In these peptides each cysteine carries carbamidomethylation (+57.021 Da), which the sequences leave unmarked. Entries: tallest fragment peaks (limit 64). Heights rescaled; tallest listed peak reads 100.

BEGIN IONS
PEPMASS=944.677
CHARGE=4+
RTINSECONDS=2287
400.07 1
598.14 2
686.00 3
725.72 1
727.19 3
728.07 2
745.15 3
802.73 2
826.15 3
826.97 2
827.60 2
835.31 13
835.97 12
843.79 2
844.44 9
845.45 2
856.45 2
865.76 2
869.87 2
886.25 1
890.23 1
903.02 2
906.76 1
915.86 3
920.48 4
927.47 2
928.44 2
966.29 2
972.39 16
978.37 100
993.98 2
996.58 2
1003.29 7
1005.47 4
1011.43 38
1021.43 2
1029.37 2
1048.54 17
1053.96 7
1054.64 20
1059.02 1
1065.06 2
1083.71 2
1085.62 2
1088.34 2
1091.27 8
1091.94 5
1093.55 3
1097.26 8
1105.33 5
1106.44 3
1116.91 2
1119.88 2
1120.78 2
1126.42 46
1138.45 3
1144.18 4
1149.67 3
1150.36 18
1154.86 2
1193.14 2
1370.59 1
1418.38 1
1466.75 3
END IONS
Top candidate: AGAEASEEVPQTS[Phospho]LSSARPGTPSDHQPQEATQFER
Match probability: 0.30
Other possibilities: AGAEASEEVPQTSLS[Phospho]SARPGTPSDHQPQEATQFER (0.20); AGAEASEEVPQT[Phospho]SLSSARPGTPSDHQPQEATQFER (0.20); AGAEASEEVPQTSLSSARPGT[Phospho]PSDHQPQEATQFER (0.10)
Matched peaks for the first candidate: 598.14: b7-H2O+ | 686.00: y11++ | 727.19: b8-H2O+ | 728.07: b8-H2O+ isotope | 745.15: b8+ | 835.31: y14++ | 844.44: b9+ | 845.45: b9+ isotope | 972.39: y26-H2O+++ | 978.37: y26+++ | 1011.43: y27+++ | 1048.54: y28-H2O+++ or y28-NH3+++ | 1091.27: y29-H2O+++ | 1105.33: y9+ | 1106.44: y9+ isotope | 1119.88: y20++ | 1126.42: y30+++ | 1466.75: y26++

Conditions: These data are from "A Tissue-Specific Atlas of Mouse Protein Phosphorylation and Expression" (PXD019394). The sample was obtained from Mus musculus. Experimental condition: run type: fraction series; material: testis; extract: phosphopeptides, SCX-IMAC enrichment; fraction: 9. Proteins were subjected to digestion with trypsin. Fragmentation was carried out by CID, with LTQ Orbitrap as the instrument. The fragment scans are low resolution (about ±0.5 m/z).